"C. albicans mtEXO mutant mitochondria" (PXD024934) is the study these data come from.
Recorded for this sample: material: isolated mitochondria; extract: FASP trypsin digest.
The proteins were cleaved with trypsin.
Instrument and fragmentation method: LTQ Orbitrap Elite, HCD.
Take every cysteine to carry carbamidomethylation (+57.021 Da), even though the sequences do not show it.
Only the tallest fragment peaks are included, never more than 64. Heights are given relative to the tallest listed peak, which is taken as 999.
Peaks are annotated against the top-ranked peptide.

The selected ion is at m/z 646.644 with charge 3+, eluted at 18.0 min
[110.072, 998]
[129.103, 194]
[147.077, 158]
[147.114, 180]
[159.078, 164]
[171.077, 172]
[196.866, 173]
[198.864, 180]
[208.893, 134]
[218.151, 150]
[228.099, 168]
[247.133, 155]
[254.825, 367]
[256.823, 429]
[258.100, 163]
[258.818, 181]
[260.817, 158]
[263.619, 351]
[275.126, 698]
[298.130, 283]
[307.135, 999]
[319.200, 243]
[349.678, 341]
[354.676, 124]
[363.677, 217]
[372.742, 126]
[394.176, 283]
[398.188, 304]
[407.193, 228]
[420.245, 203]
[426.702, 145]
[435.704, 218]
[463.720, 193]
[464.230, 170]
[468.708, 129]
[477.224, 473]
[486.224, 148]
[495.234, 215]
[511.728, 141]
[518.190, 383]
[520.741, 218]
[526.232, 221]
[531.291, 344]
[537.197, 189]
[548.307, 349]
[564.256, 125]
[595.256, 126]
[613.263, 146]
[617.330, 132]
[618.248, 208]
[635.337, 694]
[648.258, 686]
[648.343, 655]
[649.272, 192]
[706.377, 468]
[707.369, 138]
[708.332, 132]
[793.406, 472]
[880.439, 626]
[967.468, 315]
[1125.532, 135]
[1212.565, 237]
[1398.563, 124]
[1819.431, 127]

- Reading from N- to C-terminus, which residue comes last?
  Lysine, K.

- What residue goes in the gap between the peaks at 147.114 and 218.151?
  Observed difference: 71.037. Matching residue: alanine (A). Residue mass: 71.037.

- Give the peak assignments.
  307.14 b5++; 110.07 immonium H; 275.13 b2; 635.34 y7; 880.44 y10; 477.22 b9-H2O++; 793.41 y9; 706.38 y8; 263.62 b4++; 548.31 y6; 967.47 y11; 398.19 b7-H2O++; 298.13 b5-H2O++; 394.18 b3-H2O; 319.20 y3; 1212.57 y14; 407.19 b7++; 526.23 b4; 520.74 b10-H2O++; 435.70 b8++; 363.68 b6++; 420.25 y4; 129.10 y1-H2O; 147.11 y1; 159.08 internal-GT; 247.13 a2; 218.15 y2; 486.22 b9++; 613.26 b5; 426.70 b8-H2O++; 1125.53 y13; 708.33 b6-H2O; 617.33 y7-H2O; 595.26 b5-H2O; 564.26 b11-H2O++; 354.68 b6-H2O++

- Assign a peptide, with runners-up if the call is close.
  - HHHNSLSGTSSSASGATTAK [0.99]

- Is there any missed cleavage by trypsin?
  No, none.

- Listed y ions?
  y1, y2, y3, y4, y6, y7, y8, y9, y10, y11, y13 and y14.

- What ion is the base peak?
  mz=307.135; ion=b5++; description=the first 5 residues (HHHNS), charge 2+